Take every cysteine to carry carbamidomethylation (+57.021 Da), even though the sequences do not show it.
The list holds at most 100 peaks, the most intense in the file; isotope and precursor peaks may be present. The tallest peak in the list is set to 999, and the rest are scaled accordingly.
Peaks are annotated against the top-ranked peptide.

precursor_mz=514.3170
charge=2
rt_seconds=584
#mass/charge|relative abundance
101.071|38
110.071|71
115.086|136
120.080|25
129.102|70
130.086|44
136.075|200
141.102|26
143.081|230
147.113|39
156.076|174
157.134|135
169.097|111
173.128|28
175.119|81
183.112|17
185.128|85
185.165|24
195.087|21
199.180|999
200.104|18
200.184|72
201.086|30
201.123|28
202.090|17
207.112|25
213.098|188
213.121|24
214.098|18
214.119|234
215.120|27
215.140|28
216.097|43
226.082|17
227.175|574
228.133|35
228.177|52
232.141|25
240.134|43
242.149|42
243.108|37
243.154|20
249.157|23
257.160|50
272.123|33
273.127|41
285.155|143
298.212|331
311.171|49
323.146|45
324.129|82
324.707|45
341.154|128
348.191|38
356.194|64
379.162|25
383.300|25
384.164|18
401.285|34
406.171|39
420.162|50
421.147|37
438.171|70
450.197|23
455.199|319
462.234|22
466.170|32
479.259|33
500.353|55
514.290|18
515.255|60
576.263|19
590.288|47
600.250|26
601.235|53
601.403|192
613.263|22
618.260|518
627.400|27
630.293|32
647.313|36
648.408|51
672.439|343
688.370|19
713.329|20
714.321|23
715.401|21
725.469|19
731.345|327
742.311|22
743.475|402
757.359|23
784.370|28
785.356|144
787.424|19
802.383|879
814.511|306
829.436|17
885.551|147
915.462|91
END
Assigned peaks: y7 743.475, y6 672.439, y8 814.511, b3 214.119, b2 143.081, y5 601.403, y9 885.551, b4 285.155, a2 115.086, y1 175.119, b5 356.194, y4 500.353, a4 257.160, y3 401.285, b3 isotope 215.120, y7-H2O 725.469
Peptide candidates:
- AAAAAATVLLR, probability 99%
Calculated mass: 1026.6186 Da
Precursor error: +0.8 ppm
Backbone bonds with an ion: 8 of 10
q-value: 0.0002

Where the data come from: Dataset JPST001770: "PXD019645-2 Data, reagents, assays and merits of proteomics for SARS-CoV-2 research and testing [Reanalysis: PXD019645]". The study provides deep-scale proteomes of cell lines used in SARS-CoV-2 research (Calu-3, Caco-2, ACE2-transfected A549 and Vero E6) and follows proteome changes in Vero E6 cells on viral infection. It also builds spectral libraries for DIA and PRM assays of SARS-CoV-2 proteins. The protein sample was treated with trypsin for digestion. Data acquired on Orbitrap Fusion Lumos.